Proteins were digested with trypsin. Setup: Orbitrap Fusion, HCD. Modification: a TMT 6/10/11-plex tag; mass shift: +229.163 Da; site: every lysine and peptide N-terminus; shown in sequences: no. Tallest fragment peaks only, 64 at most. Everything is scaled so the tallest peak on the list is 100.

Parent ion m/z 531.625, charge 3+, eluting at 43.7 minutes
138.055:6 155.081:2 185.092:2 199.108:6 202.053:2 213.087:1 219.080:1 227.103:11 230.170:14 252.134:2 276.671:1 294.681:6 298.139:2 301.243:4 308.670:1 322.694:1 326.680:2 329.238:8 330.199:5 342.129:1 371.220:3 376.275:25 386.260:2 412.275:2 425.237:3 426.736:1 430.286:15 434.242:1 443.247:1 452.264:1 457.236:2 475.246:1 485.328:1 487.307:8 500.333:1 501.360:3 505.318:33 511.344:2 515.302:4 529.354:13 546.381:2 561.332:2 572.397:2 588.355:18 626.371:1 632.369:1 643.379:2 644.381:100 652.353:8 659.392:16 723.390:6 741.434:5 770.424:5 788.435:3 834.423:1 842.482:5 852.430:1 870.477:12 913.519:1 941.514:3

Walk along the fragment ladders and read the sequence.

Precursor: m/z 531.625; charge: 3+; neutral mass: 1591.853 Da.

With water plus a proton (19.018) as the starting point, the y ladder from the C-terminus reads:
y1 376.275: +357.257 = K(+229.16)
y2 505.318: +129.043 = E
y3 652.353: +147.035 = M(+15.99)
y4 723.390: +71.037 = A
y5 852.430: +129.040 = E
Remainder from the last y ion to MH+: 740.43 = a gap of unknown composition

b series, read from the N-terminus, beginning at a proton (1.007):
b1 329.238: +328.231 = V with the terminal +229.16
b2 430.286: +101.048 = T
b3 529.354: +99.068 = V
b4 644.381: +115.027 = D
b5 741.434: +97.053 = P
b6 870.477: +129.043 = E
b7 941.514: +71.037 = A
The whole peptide (MH+ - H2O) lies 633.34 above the last b ion, matching a gap of unknown composition

Sequence matched: VTVDPEAM(ox)EK (theoretical mass 1591.853 Da).

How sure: very high
Annotated peaks:
  185.092 internal-DP-28
  199.108 internal-PE-28
  213.087 internal-DP
  219.080 internal-AM(ox)
  227.103 internal-PE
  230.170 tag ion
  294.681 y3-64^2
  298.139 internal-PEA
  301.243 a1
  326.680 y3^2
  329.238 b1
  342.129 internal-DPE
  376.275 y1
  412.275 b2-18
  430.286 b2
  443.247 y6-64^2
  475.246 y6^2
  487.307 y2-18
  501.360 a3
  505.318 y2
  511.344 b3-18
  529.354 b3
  588.355 y3-64
  626.371 b4-18
  644.381 b4
  652.353 y3
  659.392 y4-64
  723.390 y4
  741.434 b5
  788.435 y5-64
  834.423 y5-18
  842.482 a6
  852.430 y5
  870.477 b6
  913.519 a7
  941.514 b7